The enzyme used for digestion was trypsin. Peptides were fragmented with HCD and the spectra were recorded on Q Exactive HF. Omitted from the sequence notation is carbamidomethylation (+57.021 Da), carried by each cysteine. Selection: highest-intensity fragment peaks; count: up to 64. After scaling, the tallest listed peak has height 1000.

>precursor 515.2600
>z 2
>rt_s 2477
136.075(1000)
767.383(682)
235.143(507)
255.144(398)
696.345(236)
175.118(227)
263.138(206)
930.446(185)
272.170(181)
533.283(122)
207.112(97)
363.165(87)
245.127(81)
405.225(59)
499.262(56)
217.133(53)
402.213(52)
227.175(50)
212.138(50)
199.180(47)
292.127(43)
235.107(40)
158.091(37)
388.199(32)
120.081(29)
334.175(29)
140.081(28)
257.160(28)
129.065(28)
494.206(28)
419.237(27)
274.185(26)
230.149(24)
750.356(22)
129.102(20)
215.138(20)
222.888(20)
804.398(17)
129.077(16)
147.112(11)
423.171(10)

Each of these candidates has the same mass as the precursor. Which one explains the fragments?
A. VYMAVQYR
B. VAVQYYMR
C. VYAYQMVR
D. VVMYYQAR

C: VYAYQMVR.

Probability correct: 99%
What each peak is:
ion	m/z
y1	175.118
y2	274.185
y3	405.225
y4	533.283
y5	696.345
y6	767.383
y7	930.446
b2	263.138
b3	334.175
y1-NH3	158.091
y2-NH3	257.160
y3-NH3	388.199
y6-NH3	750.356
b2-H2O	245.127
a2	235.143
int(YA-CO)	207.112
int(YA)	235.107
int(YQ)	292.127
int(AYQ)	363.165
int(AYQM)	494.206
Y immonium	136.075